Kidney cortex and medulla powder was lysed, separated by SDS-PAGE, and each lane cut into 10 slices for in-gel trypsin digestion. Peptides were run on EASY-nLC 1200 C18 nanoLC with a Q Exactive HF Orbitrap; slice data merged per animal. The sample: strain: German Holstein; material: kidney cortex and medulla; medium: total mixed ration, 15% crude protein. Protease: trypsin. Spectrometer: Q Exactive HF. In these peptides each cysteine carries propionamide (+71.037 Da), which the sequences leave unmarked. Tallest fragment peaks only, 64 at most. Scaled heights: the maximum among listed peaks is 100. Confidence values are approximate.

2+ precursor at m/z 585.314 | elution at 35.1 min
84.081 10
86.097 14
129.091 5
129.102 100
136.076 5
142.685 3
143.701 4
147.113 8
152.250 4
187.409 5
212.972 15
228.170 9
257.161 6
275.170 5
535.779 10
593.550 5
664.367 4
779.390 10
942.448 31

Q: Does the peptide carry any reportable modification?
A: None to report.

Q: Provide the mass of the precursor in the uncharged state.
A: Multiplying (m/z − 1.00728) by 2 gives a neutral mass of 1168.613 Da.

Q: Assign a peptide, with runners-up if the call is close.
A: VKYDEFIQK
Certainty: confident

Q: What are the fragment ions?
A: y1 (147.113), y2 (275.170), y5 (664.367), y6 (779.390), y7 (942.448), y8 2+ (535.779), b2 (228.170), y1-H2O (129.102), y2-H2O (257.161), immonium K-NH3 (84.081), immonium L/I (86.097), immonium Y (136.076)

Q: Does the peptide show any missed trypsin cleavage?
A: The peptide has 1, after K2.

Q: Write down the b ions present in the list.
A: b2.

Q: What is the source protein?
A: Calmodulin-like protein 4 (CALML4, Q3T0E8), residues 137 to 145.

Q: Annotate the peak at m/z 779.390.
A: The peak at m/z 779.390 is y6: the last 6 residues (DEFIQK), charge 1+.